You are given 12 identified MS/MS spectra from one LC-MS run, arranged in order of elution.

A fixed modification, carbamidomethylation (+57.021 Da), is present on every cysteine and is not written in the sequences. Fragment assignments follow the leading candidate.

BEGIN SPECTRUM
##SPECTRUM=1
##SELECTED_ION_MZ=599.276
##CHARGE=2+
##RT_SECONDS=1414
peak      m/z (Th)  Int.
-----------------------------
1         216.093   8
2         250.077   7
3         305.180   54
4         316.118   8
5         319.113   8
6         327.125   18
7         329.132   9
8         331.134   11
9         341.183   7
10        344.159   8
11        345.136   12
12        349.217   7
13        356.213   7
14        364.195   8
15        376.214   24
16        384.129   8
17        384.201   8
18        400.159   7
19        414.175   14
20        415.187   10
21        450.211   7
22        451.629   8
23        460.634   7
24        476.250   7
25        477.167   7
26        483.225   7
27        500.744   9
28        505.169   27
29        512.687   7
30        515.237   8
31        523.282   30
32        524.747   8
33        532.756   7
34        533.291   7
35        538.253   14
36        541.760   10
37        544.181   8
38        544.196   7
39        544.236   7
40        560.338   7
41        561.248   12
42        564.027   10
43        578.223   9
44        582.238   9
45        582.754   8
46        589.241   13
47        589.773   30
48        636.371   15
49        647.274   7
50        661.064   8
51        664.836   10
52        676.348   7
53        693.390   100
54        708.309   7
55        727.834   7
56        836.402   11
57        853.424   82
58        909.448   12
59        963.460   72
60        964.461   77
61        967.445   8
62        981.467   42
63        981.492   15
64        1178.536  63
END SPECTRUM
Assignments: y3 +TGK = 305.180 | y4 +A = 376.214 | y5 +F = 523.282 | y6 +L = 636.371 | y7 +G = 693.390 | y8 +C = 853.424 | y9 +Q = 981.492 | y10++ +T = 541.760 | b3 +DTQ = 345.136 | b4 +C = 505.169 | y8-NH3 = 836.402 | y9-H2O = 963.460 | y9-NH3 = 964.461 | y10-H2O++ = 532.756 | b3-H2O = 327.125 | b5-H2O = 544.181
Top candidate: DTQCGLFATGK
Match confidence: very high
Formula: C50H80N14O18S
Share of listed intensity explained: 52%
Bond coverage: 8 of 10

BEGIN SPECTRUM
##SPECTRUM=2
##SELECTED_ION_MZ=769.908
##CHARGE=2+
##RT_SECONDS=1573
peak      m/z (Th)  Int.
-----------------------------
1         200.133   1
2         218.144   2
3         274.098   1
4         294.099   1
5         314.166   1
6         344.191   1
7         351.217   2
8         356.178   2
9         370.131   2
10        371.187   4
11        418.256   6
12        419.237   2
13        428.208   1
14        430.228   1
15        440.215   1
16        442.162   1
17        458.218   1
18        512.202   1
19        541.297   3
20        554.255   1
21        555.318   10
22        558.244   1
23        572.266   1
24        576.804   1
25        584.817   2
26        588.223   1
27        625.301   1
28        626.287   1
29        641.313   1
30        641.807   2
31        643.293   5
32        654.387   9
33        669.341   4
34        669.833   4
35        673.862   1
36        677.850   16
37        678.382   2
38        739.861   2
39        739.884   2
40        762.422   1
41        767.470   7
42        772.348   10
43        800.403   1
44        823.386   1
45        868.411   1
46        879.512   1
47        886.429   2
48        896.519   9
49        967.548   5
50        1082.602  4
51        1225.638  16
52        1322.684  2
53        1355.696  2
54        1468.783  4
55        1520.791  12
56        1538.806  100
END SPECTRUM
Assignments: y2 +AK = 218.144 | y4 +SL = 418.256 | y5 +H = 555.318 | y6 +V = 654.387 | y7 +I = 767.470 | y8 +E = 896.519 | y9 +A = 967.548 | y10++ +N = 541.297 | y11++ +S = 584.817 | y12 +G = 1225.638 | y13++ +E = 677.850 | b3 +AIE = 314.166 | b4 +G = 371.187 | b5 +S = 458.218 | b6 +N = 572.266 | b7 +A = 643.293 | b8 +E = 772.348 | y13-NH3++ = 669.341 | b5-H2O = 440.215 | b6-H2O = 554.255 | b7-H2O = 625.301 | b9-NH3 = 868.411 | a5 = 430.228 | precursor = 1538.806 | int(EGS) = 274.098 | int(NAEI) = 428.208
Top candidate: AIEGSNAEIVHSLAK
Match confidence: very high
Formula: C66H111N19O23
Share of listed intensity explained: 78%
Bond coverage: 11 of 14

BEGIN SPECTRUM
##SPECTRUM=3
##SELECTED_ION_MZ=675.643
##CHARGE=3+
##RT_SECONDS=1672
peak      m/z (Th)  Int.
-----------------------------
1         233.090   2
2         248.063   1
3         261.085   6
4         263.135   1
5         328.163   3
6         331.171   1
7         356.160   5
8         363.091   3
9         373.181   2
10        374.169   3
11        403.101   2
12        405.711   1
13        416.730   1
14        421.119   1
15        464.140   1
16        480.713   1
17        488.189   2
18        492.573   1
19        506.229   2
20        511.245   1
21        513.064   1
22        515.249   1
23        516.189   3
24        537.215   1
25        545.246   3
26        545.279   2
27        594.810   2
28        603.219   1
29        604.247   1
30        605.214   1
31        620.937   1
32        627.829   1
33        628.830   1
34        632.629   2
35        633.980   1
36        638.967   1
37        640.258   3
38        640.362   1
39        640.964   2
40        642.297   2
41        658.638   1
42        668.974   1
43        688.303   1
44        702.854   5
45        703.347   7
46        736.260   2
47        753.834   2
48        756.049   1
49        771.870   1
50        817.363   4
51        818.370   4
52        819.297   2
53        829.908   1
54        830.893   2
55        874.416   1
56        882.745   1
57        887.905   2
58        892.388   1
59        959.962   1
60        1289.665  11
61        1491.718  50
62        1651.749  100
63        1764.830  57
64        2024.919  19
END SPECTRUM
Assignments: y9++ = 545.279 | y10++ +V = 594.810 | y11 +T = 1289.665 | y12++ +D = 702.854 | y13 +S = 1491.718 | y14 +C = 1651.749 | y15 +I = 1764.830 | y16+++ +M = 632.629 | b3 +EMI = 374.169 | b6 +CSD = 736.260 | b3-H2O = 356.160 | b4-H2O = 516.189 | b5-H2O = 603.219 | b7-H2O = 819.297 | precursor = 2024.919 | int(CSDT) = 464.140
Top candidate: EMICSDTVEERETALNK
Match confidence: high
Formula: C81H137N23O33S2
Share of listed intensity explained: 75%
Bond coverage: 8 of 16

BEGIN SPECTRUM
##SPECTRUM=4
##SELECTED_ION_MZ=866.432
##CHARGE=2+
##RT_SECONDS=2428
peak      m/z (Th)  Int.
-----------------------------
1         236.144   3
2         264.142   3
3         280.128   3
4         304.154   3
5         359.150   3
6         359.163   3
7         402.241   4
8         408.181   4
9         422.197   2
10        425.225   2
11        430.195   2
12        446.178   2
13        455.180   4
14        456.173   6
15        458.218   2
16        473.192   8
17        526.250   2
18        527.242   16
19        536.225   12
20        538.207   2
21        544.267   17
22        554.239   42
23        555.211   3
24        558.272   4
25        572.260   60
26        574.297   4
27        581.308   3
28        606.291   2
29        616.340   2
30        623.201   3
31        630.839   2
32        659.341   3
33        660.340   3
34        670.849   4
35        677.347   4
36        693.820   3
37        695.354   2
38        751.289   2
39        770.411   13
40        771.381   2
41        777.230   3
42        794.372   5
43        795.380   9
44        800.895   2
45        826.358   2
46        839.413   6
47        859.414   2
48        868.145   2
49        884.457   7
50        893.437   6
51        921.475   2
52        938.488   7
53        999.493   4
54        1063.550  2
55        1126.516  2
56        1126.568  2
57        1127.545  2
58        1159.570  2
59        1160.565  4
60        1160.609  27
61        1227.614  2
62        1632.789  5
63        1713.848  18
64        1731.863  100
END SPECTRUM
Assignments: y2 +ER = 304.154 | y6 = 574.297 | y8 +GY = 794.372 | y9 +V = 893.437 | y11 +GI = 1063.550 | y12 +P = 1160.609 | b4 = 359.150 | b5 +N = 473.192 | b6 +V = 572.260 | b9 +PGI = 839.413 | b10 +V = 938.488 | b5-H2O = 455.180 | b5-NH3 = 456.173 | b10-NH3 = 921.475 | a6 = 544.267
Top candidate: AGTENVPGIVGYGAAAER
Match confidence: high
Formula: C74H118N22O26
Share of listed intensity explained: 33%
Bond coverage: 8 of 17

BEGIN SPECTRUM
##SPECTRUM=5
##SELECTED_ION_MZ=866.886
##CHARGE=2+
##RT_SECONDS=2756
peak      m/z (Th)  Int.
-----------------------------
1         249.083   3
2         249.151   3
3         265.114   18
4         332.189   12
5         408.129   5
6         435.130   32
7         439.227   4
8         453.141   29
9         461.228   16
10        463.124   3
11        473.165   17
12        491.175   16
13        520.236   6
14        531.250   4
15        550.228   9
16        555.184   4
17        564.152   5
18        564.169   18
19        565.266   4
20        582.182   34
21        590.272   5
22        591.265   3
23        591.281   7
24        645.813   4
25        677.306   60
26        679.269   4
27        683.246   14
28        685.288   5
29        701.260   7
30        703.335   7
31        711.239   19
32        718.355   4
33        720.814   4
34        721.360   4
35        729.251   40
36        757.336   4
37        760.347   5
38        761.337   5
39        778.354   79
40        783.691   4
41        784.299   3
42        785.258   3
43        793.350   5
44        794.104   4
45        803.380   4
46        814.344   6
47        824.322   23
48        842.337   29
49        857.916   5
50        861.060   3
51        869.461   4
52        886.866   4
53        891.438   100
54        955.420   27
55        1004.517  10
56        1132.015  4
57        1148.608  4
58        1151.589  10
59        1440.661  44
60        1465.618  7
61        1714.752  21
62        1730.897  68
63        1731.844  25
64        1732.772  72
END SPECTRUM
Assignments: y3 +GQK = 332.189 | y4 +E = 461.228 | y5 +E = 590.272 | y6 +S = 677.306 | y7 +T = 778.354 | y8 +L = 891.438 | y9 +I = 1004.517 | y10 +F = 1151.589 | y12 +CE = 1440.661 | b3 +EYC = 453.141 | b4 +E = 582.182 | b5 +F = 729.251 | b6 +I = 842.337 | b7 +L = 955.420 | y7-H2O = 760.347 | y13-H2O++ = 793.350 | b3-H2O = 435.130 | b4-H2O = 564.169 | b5-H2O = 711.239 | b6-H2O = 824.322 | a2 = 265.114 | a5 = 701.260 | a6 = 814.344 | precursor = 1732.772 | int(CEFI) = 550.228
Top candidate: EYCEFILTSEEGQK
Match confidence: very high
Formula: C75H113N17O28S
Share of listed intensity explained: 70%
Bond coverage: 10 of 13

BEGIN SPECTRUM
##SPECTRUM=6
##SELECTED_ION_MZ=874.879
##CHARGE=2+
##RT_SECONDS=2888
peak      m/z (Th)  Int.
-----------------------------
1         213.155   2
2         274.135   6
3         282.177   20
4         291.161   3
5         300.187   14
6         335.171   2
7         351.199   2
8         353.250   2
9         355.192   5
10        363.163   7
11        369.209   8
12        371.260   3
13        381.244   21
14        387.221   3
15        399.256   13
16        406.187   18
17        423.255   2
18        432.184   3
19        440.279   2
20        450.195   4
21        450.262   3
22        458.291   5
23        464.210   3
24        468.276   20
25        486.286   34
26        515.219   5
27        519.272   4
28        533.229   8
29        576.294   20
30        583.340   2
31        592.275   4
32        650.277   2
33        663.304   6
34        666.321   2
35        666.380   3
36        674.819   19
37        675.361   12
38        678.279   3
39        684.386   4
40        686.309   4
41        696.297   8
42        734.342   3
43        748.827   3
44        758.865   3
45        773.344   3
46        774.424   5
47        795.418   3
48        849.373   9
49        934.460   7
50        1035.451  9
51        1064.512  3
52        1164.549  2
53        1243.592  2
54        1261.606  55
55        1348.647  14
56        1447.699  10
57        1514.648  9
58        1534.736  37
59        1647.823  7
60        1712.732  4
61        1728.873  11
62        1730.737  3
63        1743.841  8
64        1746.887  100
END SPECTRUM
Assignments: y3 +GMK = 335.171 | y4 +E = 464.210 | y5 +Q = 592.275 | y6 +A = 663.304 | y7 +A = 734.342 | y8 +D = 849.373 | y9 +W = 1035.451 | y11++ +TY = 650.277 | y13 +QS = 1514.648 | b3 +SFQ = 363.163 | b4 +S = 450.195 | y13-H2O++ = 748.827 | b4-H2O = 432.184 | b5-H2O = 533.229 | b6-H2O = 696.297
Top candidate: SFQSTYWDAAQEGMK
Match confidence: high
Formula: C77H109N19O26S
Share of listed intensity explained: 13%
Bond coverage: 10 of 14

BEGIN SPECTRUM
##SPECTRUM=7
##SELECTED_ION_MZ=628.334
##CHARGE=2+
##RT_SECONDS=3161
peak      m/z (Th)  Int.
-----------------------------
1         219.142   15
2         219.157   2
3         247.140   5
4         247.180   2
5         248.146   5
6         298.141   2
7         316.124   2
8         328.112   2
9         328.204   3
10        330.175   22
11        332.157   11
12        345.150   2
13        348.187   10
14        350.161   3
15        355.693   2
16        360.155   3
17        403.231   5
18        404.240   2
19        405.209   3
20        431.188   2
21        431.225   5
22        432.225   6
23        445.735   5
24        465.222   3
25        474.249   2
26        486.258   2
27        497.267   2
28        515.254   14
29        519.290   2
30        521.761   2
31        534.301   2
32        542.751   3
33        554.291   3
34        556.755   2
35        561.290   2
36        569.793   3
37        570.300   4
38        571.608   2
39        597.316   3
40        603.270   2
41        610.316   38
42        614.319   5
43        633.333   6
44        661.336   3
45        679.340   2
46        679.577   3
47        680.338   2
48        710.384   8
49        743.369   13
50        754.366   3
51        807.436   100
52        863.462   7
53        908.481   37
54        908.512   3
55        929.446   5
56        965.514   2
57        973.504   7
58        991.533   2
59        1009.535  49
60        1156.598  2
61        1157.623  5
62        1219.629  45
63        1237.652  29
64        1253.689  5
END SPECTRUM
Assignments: y4 = 554.291 | y6 +VG = 710.384 | y6++ = 355.693 | y7 +P = 807.436 | y8 +T = 908.481 | y9 +T = 1009.535 | y10 +F = 1156.598 | b2 +VF = 247.140 | b3 +T = 348.187 | y8-H2O++ = 445.735 | y9-H2O = 991.533 | y10-H2O++ = 569.793 | y10-NH3++ = 570.300 | b3-H2O = 330.175 | b4-H2O = 431.225
Top candidate: VFTTPVGPYFK
Match confidence: very high
Formula: C63H90N12O15
Share of listed intensity explained: 46%
Bond coverage: 6 of 10

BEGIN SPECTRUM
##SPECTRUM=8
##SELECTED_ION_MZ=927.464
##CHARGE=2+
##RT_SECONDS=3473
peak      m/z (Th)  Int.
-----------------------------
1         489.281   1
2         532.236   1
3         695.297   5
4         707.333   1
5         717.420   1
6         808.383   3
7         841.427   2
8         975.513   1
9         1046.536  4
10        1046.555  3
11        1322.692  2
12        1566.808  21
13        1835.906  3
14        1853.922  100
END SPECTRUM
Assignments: y6 = 717.420 | y8 +EE = 975.513 | y9 +A = 1046.555 | y11 +YI = 1322.692 | y13 +PF = 1566.808 | y14++ +D = 841.427 | b5 = 532.236 | b6 +Y = 695.297 | b7 +I = 808.383 | precursor = 1853.922
Top candidate: TADPFYIAEETKAELR
Match confidence: high
Formula: C83H128N20O28
Share of listed intensity explained: 94%
Bond coverage: 7 of 15

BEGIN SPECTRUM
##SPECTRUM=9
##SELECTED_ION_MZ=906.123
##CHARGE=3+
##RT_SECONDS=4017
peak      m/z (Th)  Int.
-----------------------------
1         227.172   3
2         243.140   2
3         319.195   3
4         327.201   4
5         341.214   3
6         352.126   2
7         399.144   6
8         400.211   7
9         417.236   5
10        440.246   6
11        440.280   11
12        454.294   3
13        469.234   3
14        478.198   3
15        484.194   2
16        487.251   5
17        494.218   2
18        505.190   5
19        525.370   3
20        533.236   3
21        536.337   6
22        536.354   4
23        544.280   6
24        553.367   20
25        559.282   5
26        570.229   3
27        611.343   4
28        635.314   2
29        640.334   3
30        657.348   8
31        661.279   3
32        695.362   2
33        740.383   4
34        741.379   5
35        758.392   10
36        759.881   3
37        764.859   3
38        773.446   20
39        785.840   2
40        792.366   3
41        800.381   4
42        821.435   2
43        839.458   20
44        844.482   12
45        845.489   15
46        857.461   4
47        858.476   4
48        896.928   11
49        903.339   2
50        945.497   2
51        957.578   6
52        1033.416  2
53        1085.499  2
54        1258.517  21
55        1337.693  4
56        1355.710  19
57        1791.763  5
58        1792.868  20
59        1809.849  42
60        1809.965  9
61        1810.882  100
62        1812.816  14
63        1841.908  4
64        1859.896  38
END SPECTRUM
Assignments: y3 +TAK = 319.195 | y8 = 773.446 | y9 +A = 844.482 | y10 +L = 957.578 | y14 = 1355.710 | y15++ +Y = 759.881 | y18 +PED = 1859.896 | b4 = 400.211 | b5 +S = 487.251 | b6 +G = 544.280 | b7 +I = 657.348 | b8 +T = 758.392 | b9 +V = 857.461 | y14-H2O = 1337.693 | y18-H2O = 1841.908 | b5-H2O = 469.234 | b7-NH3 = 640.334 | b8-H2O = 740.383 | b8-NH3 = 741.379 | b9-H2O = 839.458 | int(QVI) = 341.214 | int(PEDY) = 505.190
Top candidate: NTAISGITVPEDYPDGELAGGQVITAK
Match confidence: high
Formula: C118H190N30O43
Share of listed intensity explained: 34%
Bond coverage: 12 of 26

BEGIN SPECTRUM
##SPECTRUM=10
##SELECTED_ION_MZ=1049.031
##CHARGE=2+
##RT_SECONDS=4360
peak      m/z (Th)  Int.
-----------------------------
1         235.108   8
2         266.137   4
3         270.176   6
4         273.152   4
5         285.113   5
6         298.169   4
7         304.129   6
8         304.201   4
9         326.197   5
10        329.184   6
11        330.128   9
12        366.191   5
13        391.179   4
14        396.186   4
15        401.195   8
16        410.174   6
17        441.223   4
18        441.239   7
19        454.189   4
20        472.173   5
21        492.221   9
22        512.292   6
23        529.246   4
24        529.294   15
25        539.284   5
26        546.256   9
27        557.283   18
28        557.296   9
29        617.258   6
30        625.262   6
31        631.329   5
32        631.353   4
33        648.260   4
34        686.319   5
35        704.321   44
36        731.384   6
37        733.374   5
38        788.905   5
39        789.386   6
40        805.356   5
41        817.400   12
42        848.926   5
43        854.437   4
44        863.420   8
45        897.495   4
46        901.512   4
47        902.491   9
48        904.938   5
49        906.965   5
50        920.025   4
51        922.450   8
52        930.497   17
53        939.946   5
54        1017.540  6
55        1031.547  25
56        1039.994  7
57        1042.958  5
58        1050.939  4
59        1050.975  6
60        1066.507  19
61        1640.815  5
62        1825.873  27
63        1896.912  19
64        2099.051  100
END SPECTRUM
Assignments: y3 +DEK = 391.179 | y4 +T = 492.221 | y10 = 1066.507 | y16++ = 848.926 | y17 +E = 1825.873 | y18 +A = 1896.912 | b4 = 401.195 | b6 +GV = 557.296 | b7 +M(ox) = 704.321 | b8 +L = 817.400 | b9 +L = 930.497 | b10 +T = 1031.547 | y8-NH3 = 805.356 | y17-NH3++ = 904.938 | y18-H2O++ = 939.946 | b6-H2O = 539.284 | b7-H2O = 686.319 | a6 = 529.294 | a9 = 902.491 | precursor-H2O++ = 1039.994 | int(GVM(ox)) = 304.129
Top candidate: SLAEGVM(ox)LLTPFSATATDEK
Match confidence: high
Formula: C91H149N21O33S
Share of listed intensity explained: 44%
Bond coverage: 10 of 19

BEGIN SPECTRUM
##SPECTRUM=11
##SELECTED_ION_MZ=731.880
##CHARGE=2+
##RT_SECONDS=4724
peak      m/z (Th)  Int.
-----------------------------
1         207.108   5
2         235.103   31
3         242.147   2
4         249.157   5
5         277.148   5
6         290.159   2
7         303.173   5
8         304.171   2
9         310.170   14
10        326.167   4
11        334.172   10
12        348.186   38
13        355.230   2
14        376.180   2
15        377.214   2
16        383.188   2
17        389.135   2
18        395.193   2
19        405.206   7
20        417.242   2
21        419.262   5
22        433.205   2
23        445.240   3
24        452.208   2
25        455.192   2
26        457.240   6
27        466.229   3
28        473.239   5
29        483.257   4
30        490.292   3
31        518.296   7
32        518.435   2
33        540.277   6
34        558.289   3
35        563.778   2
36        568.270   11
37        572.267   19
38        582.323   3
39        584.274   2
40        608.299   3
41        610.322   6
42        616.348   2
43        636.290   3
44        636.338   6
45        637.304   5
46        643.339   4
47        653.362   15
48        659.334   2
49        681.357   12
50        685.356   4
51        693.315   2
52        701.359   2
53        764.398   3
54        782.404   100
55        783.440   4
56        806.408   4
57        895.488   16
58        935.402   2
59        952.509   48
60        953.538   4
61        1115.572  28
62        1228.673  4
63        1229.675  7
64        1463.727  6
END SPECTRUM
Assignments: y2 +YK = 310.170 | y3 +F = 457.240 | y4 +D = 572.267 | y5 +L = 685.356 | y6 +P = 782.404 | y7 +L = 895.488 | y8 +G = 952.509 | y9 +Y = 1115.572 | y9++ = 558.289 | y10 +L = 1228.673 | b2 +AY = 235.103 | b3 +L = 348.186 | b5 +YG = 568.270 | b6 +L = 681.357 | y6-H2O = 764.398 | y6-NH3++ = 383.188 | a2 = 207.108 | a5 = 540.277 | a6 = 653.362 | int(PLD) = 326.167 | int(LYG) = 334.172 | int(PLDF) = 473.239
Top candidate: AYLYGLPLDFYK
Match confidence: very high
Formula: C74H103N13O18
Share of listed intensity explained: 73%
Bond coverage: 9 of 11

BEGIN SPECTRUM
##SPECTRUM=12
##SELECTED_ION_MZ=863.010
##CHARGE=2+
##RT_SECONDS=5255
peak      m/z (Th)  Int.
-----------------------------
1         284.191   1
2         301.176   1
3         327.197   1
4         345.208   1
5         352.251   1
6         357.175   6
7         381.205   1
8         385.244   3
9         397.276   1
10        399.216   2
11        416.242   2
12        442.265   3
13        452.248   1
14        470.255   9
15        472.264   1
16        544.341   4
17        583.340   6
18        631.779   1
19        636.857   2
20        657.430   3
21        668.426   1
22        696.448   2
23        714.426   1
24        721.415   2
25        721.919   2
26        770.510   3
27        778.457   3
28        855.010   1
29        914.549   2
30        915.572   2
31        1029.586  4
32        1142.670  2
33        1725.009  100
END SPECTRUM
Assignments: y3 +PTK = 345.208 | y4 +A = 416.242 | y5 +K = 544.341 | y6 +L = 657.430 | y7 +I = 770.510 | y9 +GS = 914.549 | y10 +D = 1029.586 | y11 +L = 1142.670 | y14++ +DAI = 721.415 | b3 +GII = 284.191 | b4 +D = 399.216 | b5 +A = 470.255 | b6 +I = 583.340 | y3-H2O = 327.197 | b4-H2O = 381.205 | b5-H2O = 452.248 | a5 = 442.265 | precursor = 1725.009 | y14++ iso1 = 721.919
Top candidate: GIIDAILDGSILKAPTK
Match confidence: very high
Formula: C78H137N19O24
Share of listed intensity explained: 85%
Bond coverage: 11 of 16

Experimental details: The peptides result from digestion with trypsin.